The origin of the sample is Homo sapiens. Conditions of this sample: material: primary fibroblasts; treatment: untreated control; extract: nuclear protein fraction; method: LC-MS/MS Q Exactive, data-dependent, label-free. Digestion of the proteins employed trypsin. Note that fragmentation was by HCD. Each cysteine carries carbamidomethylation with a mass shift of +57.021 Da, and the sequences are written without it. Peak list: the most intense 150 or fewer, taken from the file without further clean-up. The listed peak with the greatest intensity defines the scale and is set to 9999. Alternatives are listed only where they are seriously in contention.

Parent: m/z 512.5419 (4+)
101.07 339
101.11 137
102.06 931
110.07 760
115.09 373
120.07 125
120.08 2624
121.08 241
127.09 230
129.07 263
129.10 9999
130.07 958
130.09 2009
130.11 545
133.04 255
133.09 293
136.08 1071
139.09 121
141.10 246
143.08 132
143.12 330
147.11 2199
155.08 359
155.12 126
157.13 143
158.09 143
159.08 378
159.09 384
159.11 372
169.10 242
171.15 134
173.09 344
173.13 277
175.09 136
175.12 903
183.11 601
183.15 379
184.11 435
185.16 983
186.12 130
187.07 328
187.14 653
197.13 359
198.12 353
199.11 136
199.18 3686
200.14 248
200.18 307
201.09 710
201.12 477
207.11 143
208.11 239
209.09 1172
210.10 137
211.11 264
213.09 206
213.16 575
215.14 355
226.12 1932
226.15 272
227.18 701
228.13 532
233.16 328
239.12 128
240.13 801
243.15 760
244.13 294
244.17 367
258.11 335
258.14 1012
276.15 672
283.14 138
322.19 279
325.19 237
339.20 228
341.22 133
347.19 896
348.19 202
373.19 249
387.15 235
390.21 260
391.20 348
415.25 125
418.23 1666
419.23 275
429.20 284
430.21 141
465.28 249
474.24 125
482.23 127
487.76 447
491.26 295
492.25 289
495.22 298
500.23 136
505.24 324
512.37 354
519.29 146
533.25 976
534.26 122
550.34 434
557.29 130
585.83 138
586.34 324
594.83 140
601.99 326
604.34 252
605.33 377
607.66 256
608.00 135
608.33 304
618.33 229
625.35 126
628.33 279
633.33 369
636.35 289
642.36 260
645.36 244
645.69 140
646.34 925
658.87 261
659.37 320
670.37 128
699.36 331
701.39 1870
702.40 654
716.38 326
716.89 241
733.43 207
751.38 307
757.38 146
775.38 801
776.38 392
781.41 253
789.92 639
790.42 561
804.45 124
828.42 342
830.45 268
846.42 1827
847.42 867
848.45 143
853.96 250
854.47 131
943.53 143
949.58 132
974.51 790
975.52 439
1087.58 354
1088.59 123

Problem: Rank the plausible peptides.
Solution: LLNKFDKTIKAELDAAEK, 99%

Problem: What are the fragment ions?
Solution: 101.11 [imm. K] | 102.06 [imm. E] | 120.08 [imm. F] | 121.08 [imm. F M+1] | 129.10 [y1-H2O] | 130.09 [y1-NH3] | 130.11 [y1-H2O M+1] | 147.11 [y1] | 199.18 [a2] | 200.18 [a2 M+1] | 226.15 [b4-H2O++] | 227.18 [b2] | 258.11 [DAA internal] | 258.14 [y2-H2O] | 276.15 [y2] | 341.22 [b3] | 347.19 [y3] | 348.19 [y3 M+1] | 387.15 [DAAE internal] | 390.21 [NKF internal] | 391.20 [KFD internal] | 418.23 [y4] | 419.23 [y4 M+1] | 429.20 [AELD internal] | 487.76 [y9++] | 492.25 [FDKT internal] | 505.24 [NKFD internal] | 519.29 [KFDK internal] | 533.25 [y5] | 534.26 [y5 M+1] | 585.83 [y11-H2O++] | 594.83 [y11++] | 607.66 [y16+++] | 608.00 [y16+++ M+1] | 628.33 [y6-H2O] | 645.36 [y17+++] | 645.69 [y17+++ M+1] | 646.34 [y6] | 658.87 [y12++] | 659.37 [y12++ M+1] | 701.39 [b12++] | 716.38 [y13++] | 716.89 [y13++ M+1] | 757.38 [y7-H2O] | 775.38 [y7] | 776.38 [y7 M+1] | 781.41 [y14-NH3++] | 789.92 [y14++] | 790.42 [y14++ M+1] | 828.42 [y8-H2O] | 846.42 [y8] | 847.42 [y8 M+1] | 853.96 [y15++] | 854.47 [y15++ M+1] | 943.53 [b8-NH3] | 974.51 [y9] | 975.52 [y9 M+1] | 1087.58 [y10] | 1088.59 [y10 M+1]

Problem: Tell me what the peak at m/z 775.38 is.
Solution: The m/z 775.38 peak is y7, meaning the last 7 residues (ELDAAEK), charge 1+.